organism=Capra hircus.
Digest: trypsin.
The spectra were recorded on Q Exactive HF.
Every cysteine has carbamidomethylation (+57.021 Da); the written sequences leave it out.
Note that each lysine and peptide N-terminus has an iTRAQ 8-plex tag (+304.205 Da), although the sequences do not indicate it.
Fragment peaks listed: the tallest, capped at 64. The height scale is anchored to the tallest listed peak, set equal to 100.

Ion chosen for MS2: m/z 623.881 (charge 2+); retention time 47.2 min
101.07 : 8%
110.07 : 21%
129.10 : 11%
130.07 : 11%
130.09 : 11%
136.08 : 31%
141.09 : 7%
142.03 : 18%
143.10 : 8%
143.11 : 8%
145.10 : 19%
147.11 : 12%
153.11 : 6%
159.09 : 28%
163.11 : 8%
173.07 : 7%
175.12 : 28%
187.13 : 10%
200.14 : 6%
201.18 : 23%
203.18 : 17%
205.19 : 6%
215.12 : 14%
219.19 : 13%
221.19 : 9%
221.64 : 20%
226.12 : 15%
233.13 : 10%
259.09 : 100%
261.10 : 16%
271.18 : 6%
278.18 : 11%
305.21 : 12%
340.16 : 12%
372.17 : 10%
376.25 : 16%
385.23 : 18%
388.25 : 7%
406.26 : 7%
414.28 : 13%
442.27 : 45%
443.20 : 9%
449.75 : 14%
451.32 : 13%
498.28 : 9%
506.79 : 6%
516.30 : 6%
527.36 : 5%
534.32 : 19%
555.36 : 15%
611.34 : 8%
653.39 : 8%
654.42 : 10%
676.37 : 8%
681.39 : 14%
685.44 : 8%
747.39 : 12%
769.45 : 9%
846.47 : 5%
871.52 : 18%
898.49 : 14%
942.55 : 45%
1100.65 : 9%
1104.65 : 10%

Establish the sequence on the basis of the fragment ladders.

Precursor m/z 623.881 at 2+ works out to 1245.747 Da neutral mass.

y series, C-terminal end first, starting from the mass of water plus a proton (19.018):
y1 175.12: +156.10 = R
y(n) 685.44: +510.32 = a gap of unknown composition
y(n) 871.52: +186.08 = W
End of the y ladder to MH+: 375.23 = A with the terminal +304.21

Reading from the N-terminal end, the b series starts at a proton (1.007):
b1 376.25: +375.24 = A with the terminal +304.21
b3 676.37: +300.12 = possibly H + Y, or N + W (order not shown)
b4 747.39: +71.02 = A
b5 846.47: +99.08 = V
The last b ion falls 382.27 short of MH+ minus water, which corresponds to a gap of unknown composition

b 676.37 plus y 685.44 differs from the neutral mass plus two protons by 114.05 = N
b 846.47 plus y 175.12 differs from the neutral mass plus two protons by 226.17 = tentatively L/I + L/I

Sequence with mass gaps: AWNAV[226.17 Da]R.

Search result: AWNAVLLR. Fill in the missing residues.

- LL: calculated 226.168, observed 226.17
Peptide mass: 1245.750 Da (calculated).

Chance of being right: 99%
Fragment annotation: 159.09 [imm(W)] | 175.12 [y(1)] | 271.18 [y(2)-NH3] | 305.21 [whole tag] | 376.25 [b(1)] | 676.37 [b(3)] | 685.44 [y(6)] | 747.39 [b(4)] | 846.47 [b(5)] | 871.52 [y(7)] | 942.55 [b(6)-NH3]